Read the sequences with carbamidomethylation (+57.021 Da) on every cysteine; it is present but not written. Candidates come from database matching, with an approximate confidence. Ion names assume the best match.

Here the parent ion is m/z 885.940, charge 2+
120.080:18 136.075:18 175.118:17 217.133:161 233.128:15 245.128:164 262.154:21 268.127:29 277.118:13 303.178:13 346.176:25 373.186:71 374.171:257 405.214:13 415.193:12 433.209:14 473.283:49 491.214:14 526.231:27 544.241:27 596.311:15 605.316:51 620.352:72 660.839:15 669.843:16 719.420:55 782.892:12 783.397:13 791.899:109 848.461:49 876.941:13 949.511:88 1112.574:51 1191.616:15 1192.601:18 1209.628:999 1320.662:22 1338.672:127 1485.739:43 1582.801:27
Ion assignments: y1 +R = 175.118; y2 +Q = 303.178; y4 +GL = 473.283; y5 +F = 620.352; y6 +V = 719.420; y7 +E = 848.461; y8 +T = 949.511; y9 +Y = 1112.574; y10 +P = 1209.628; y10++ = 605.316; y11 +Q[Deamidated] = 1338.672; y11++ = 669.843; y12 +F = 1485.739; y13 +P = 1582.801; y13++ = 791.899; b4 = 433.209; y10-H2O = 1191.616; y10-NH3 = 1192.601; y10-H2O++ = 596.311; y11-H2O = 1320.662; y11-H2O++ = 660.839; y13-H2O++ = 782.892; b3-H2O = 268.127; b4-H2O = 415.193; b5-H2O = 544.241; a4 = 405.214; precursor-H2O++ = 876.941; internal PF-CO = 217.133; internal PF = 245.128; internal FQ[Deamidated] = 277.118; internal TPF = 346.176; internal PFQ[Deamidated] = 374.171; internal Q[Deamidated]PYT = 491.214; imm. F = 120.080; imm. Y = 136.075; y13-H2O++ M+1 = 783.397
Top candidate: STPFQ[Deamidated]PYTEVFGLQR, very high
Formula: C82H119N19O25
Calculated monoisotopic mass: 1769.8625 Da
Bonds covered: 12 of 14
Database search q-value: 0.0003

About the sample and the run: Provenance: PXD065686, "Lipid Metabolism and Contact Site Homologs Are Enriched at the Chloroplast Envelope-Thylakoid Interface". Sample source (organism): Lathyrus oleraceus. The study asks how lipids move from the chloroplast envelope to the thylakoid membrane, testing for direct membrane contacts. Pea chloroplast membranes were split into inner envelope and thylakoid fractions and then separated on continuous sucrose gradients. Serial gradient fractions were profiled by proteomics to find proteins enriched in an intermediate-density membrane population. Experimental condition: material: chloroplast membrane fraction; extract: sucrose gradient membrane fraction, in-gel tryptic digest. Digestion was done with trypsin. The mass spectrometer used for acquisition was Orbitrap Eclipse.